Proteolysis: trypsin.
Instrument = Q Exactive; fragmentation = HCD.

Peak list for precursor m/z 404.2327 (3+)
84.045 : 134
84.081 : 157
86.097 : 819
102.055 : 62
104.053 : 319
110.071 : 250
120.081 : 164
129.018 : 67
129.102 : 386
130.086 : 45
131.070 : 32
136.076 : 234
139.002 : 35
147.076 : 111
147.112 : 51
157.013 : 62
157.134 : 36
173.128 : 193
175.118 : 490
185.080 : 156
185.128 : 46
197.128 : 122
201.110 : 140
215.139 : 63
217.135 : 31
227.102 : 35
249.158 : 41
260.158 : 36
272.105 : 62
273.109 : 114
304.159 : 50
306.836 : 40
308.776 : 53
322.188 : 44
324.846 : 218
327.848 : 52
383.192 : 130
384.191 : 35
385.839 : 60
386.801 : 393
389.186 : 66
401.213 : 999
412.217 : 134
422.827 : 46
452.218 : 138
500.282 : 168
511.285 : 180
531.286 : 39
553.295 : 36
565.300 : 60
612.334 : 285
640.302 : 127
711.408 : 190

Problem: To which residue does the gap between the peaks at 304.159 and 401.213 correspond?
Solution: That is a gap of 97.054, so it matches proline (P) (residue mass 97.053).

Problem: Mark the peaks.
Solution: y1+ (175.118), y2+ (304.159), y3+ (401.213), y3++ (201.110), y4+ (500.282), b6+ (612.334), b7+ (711.408), y3-NH3+ (384.191), a2+ (173.128), int VP (197.128), int PE (227.102), int PDAV (383.192), int KPDA (412.217), imm E-H2O (84.045), imm K-NH3 (84.081), imm L/I (86.097), imm E (102.055)

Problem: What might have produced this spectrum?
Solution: SIKPDAVVPER
Posterior probability: 95%
Runners-up: none

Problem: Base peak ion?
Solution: You are looking at y3+ at m/z 401.213, which corresponds to the last 3 residues (PER), charge 1+.